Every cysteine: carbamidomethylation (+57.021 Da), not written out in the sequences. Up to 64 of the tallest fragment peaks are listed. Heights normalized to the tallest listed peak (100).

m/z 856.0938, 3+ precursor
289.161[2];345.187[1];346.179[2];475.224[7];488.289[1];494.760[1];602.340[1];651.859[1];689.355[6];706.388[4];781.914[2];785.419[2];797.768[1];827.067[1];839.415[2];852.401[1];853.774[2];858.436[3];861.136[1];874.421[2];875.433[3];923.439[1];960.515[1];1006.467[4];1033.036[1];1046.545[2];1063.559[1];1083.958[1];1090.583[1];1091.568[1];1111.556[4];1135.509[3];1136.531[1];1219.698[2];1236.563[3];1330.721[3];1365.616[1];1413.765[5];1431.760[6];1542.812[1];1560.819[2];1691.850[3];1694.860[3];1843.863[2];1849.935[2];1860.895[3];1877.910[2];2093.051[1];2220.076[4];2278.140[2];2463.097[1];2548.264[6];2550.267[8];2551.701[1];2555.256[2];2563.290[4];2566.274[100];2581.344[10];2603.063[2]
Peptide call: FAKPVYPGQTLQTEMWK[+86.0368]EGNR
Match confidence: probable
Molecular formula: C116H176N30O34S
Protein match: Peroxisomal multifunctional enzyme type 2 (Hsd17b4, P51660)
Residues: 562-582
Species: Mus musculus
Measured neutral mass: 2565.260 Da
Residues whose order the peaks leave open: F1-K3, P4-Y6, P7-Q9, T10-Q12, N20-R21
Peak identities: 2566.274: precursor, 475.224: y(4), 689.355: y(5), 1431.760: b(13), 1413.765: b(13)-H2O, 1006.467: y(7), 2220.076: y(18), 706.388: b(6), 1691.850: b(15), 875.433: y(6), 1860.895: y(15), 1236.563: y(9), 1330.721: b(12), 1135.509: y(8), 1560.819: b(14), 1877.910: b(16), 1843.863: y(15)-NH3, 346.179: y(3), 1849.935: a(16), 1046.545: b(17)^2+, 2278.140: b(19), 785.419: b(7)-H2O, 289.161: y(2), 1542.812: b(14)-H2O, 488.289: int. KPVY, 494.760: b(9)^2+, 345.187: y(5)^2+

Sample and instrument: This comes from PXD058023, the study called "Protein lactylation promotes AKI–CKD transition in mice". This one is from Mus musculus. Experimental condition: material: kidney. Proteolysis was carried out with trypsin. MS used: timsTOF Pro. Charge deconvolution was applied to those fragments whose charge was readable.